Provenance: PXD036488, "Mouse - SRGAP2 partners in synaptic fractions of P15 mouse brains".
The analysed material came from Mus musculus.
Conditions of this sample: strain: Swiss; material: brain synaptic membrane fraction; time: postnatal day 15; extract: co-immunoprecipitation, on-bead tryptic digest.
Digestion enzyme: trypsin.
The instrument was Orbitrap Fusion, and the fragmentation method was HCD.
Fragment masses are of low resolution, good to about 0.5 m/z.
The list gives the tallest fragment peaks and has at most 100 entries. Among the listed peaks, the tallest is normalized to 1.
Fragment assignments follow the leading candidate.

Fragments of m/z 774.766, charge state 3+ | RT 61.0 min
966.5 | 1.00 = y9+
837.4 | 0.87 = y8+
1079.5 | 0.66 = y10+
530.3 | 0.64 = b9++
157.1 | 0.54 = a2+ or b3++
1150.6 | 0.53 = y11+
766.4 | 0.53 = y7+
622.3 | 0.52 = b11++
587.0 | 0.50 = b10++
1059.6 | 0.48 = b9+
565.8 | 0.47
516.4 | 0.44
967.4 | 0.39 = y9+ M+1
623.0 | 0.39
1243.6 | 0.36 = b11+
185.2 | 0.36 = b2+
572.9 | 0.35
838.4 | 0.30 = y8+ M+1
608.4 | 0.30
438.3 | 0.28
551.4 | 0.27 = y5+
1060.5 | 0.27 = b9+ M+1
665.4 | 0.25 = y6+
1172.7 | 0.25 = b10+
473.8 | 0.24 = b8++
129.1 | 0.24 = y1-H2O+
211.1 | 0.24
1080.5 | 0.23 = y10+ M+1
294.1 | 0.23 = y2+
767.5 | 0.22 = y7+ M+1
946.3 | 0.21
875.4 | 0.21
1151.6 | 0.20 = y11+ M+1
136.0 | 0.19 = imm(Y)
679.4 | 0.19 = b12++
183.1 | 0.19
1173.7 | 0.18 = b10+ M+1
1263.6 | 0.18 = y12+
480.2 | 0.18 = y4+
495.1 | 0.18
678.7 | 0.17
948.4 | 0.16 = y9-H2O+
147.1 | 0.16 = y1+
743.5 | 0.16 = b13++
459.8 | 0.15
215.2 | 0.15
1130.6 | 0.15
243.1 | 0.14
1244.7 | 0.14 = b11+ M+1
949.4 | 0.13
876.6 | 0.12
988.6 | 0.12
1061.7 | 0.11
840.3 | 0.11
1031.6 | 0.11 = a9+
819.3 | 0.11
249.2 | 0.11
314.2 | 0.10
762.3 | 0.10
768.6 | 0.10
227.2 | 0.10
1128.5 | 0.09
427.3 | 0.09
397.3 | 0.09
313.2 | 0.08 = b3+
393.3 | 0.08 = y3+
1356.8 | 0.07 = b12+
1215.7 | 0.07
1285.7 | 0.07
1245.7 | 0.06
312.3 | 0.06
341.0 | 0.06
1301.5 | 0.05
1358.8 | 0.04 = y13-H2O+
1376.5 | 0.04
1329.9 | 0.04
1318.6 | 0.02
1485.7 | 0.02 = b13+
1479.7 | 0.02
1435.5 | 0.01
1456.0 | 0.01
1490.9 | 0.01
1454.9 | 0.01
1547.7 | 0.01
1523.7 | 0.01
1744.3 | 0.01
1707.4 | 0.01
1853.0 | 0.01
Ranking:
* AIKARNEYLLALEATNASVFK: 0.99
Molecular formula: C105H172N28O31; Intensity explained: 66%; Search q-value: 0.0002; Observed mass: 2321.276 Da; Stretches of unproven order: A1-I2, A4-Y8